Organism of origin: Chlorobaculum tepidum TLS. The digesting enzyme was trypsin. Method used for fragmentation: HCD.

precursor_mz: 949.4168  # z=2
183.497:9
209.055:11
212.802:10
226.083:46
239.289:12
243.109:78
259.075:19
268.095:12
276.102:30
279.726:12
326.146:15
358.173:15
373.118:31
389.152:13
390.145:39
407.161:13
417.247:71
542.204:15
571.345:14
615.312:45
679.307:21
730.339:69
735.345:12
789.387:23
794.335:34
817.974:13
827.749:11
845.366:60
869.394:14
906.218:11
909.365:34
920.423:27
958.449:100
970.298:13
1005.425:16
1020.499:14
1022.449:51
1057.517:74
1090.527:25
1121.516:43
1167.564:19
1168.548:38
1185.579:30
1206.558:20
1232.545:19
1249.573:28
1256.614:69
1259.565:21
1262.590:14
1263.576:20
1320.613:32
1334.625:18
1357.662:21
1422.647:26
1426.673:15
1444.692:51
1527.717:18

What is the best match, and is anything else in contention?
NQM(+15.99)STAQVLDDM(+15.99)DLER
ID confidence: high

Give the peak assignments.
{"y8-64": 958.449, "b2": 243.109, "y9-64": 1057.517, "y3": 417.247, "y11-64": 1256.614, "y6-64": 730.339, "y7-64": 845.366, "y8": 1022.449, "y13-64": 1444.692, "b2-17": 226.083, "y5-64": 615.312, "y9": 1121.516, "b3": 390.145, "y6": 794.335, "y7": 909.365, "y11": 1320.613, "b3-17": 373.118, "y10-64": 1185.579, "y10": 1249.573, "y12-64": 1357.662, "y5": 679.307, "y10-17": 1232.545, "y8-17": 1005.425, "b3-64": 326.146, "int M(+15.99)STA": 407.161}
Probable co-eluting peptide: SIM(+15.99)QSAGDAVMGSAAAAGER (2+), giving y9 789.387, y10 920.423, y12 1090.527, y14 1262.590